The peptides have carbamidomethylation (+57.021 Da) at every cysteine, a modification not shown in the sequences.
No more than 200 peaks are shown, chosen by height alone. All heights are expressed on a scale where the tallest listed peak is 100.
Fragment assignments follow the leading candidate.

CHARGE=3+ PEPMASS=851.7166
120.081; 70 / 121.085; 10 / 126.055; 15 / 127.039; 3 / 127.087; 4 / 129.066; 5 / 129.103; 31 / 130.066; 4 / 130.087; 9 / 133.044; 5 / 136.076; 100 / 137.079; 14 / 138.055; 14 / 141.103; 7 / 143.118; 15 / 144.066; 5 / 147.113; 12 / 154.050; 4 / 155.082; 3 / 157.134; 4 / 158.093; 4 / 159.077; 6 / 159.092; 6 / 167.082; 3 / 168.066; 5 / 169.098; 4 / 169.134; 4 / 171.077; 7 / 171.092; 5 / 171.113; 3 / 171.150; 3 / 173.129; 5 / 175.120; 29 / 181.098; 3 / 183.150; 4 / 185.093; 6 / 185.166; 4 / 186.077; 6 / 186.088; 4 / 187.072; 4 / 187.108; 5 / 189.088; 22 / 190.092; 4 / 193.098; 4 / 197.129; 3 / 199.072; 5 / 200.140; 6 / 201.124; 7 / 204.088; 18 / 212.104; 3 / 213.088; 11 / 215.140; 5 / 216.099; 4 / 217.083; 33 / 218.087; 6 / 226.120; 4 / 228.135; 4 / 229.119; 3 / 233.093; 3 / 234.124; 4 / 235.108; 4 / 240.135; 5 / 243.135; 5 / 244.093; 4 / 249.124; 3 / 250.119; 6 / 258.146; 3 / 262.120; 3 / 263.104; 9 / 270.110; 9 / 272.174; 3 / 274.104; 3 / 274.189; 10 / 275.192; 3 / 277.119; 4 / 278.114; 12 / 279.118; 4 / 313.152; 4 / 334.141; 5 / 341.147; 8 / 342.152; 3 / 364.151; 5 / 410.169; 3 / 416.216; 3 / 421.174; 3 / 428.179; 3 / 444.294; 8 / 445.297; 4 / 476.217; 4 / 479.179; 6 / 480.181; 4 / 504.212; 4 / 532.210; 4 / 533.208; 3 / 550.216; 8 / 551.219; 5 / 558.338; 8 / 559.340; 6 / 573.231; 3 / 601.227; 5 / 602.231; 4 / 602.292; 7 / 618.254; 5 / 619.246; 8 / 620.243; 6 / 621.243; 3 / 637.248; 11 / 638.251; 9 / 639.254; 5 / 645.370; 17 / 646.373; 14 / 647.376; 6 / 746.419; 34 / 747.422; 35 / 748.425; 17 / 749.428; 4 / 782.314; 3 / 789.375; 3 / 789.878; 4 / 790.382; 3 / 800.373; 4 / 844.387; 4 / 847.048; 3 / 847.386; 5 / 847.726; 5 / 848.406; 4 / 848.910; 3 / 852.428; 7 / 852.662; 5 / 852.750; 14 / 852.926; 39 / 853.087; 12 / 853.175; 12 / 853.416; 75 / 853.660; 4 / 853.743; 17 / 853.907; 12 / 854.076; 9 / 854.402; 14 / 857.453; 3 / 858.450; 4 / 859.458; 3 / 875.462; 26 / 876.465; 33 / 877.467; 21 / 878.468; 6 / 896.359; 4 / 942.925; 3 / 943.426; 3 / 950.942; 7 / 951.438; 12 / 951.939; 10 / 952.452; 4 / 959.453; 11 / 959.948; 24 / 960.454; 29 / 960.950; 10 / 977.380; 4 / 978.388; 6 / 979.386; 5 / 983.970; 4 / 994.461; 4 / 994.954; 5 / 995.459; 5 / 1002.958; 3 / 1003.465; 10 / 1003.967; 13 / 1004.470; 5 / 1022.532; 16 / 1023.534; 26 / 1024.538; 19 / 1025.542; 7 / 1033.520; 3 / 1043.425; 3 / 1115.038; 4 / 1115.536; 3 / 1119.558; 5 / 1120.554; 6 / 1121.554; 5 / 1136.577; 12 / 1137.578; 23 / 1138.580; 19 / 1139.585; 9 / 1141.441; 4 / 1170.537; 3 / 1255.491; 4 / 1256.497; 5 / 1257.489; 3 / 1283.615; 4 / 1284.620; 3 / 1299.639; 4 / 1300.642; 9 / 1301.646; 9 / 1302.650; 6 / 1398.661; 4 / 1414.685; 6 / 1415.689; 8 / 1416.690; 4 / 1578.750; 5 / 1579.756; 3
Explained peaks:
ion	m/z
y1 +R	175.120
y2 +V	274.189
y4 +GI	444.294
y5 +N	558.338
y6 +S	645.370
y7 +T	746.419
y8 +E	875.462
y9 +F	1022.532
y10 +N	1136.577
y11 +Y	1299.639
b2 +SE	217.083
b3 +F	364.151
b4 +D	479.179
b5 +A	550.216
b6 +S	637.248
b10	977.380
y1-NH3	158.093
y8-H2O	857.453
y15-NH3++	844.387
b2-H2O	199.072
b5-H2O	532.210
a2	189.088
internal DGA	244.093
internal PDG	270.110
internal DAS	274.104
internal FDA	334.141
internal PDGA	341.147
internal FDAS	421.174
internal PDGAY	504.212
internal PDGAYN	618.254
F immonium	120.081
Y immonium	136.076
F immonium M+1	121.085
Y immonium M+1	137.079
a2 M+1	190.092
b2 M+1	218.087
y2 M+1	275.192
internal PDGA M+1	342.152
y4 M+1	445.297
b4 M+1	480.181
b5 M+1	551.219
b6 M+1	638.251
b6 M+2	639.254
y6 M+1	646.373
y6 M+2	647.376
Possible identities:
- SEFDASPDGAYNYNFETSNGIVR (confidence 0.99)
Mods: none
Elemental formula: C111H157N29O41
Monoisotopic mass: 2552.1092 Da
Error: +7.4 ppm
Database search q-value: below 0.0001
Stretches of unproven order: S1-E2, P7-A10, Y11-N12, G20-I21

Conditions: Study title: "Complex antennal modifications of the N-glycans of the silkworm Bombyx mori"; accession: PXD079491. Species of origin: Bombyx mori. Conditions of this sample: extract: HILIC glycopeptide enrichment, trypsin in-solution digest. Proteolysis was carried out with trypsin. Mass spectrometer Q Exactive HF, fragmentation HCD.